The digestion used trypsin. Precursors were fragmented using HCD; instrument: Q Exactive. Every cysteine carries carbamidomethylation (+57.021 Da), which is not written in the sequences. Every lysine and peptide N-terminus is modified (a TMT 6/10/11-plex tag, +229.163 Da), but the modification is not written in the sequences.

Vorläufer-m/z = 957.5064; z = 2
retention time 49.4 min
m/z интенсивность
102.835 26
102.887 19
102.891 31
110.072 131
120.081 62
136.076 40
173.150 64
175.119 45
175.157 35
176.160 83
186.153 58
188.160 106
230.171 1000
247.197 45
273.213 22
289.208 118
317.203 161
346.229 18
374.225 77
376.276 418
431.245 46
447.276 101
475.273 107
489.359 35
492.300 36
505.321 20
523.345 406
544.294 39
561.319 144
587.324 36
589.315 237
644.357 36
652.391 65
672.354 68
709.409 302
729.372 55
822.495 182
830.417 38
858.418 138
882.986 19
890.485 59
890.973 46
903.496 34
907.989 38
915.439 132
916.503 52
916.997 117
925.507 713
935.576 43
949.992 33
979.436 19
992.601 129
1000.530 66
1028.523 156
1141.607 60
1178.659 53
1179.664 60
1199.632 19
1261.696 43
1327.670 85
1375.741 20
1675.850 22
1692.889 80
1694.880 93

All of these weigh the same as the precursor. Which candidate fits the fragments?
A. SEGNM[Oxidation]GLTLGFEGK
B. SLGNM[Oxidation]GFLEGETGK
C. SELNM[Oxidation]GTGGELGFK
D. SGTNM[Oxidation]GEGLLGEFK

Answer: D

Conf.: firm
Assigned peaks: 376.276 (y1) | 523.345 (y2) | 652.391 (y3) | 709.409 (y4) | 822.495 (y5) | 935.576 (y6) | 992.601 (y7) | 561.319 (y8 2+) | 1178.659 (y9) | 317.203 (b1) | 374.225 (b2) | 475.273 (b3) | 589.315 (b4) | 979.436 (b8) | 1261.696 (y10-CH4SO) | 1375.741 (y11-CH4SO) | 672.354 (b5-CH4SO) | 729.372 (b6-CH4SO) | 858.418 (b7-CH4SO) | 915.439 (b8-CH4SO) | 1028.523 (b9-CH4SO) | 1141.607 (b10-CH4SO) | 1327.670 (b12-CH4SO) | 289.208 (a1) | 346.229 (a2) | 447.276 (a3) | 925.507 (p-CH4SO 2+) | 120.081 (immonium F) | 230.171 (tag ion) | 1179.664 (y9 isotope)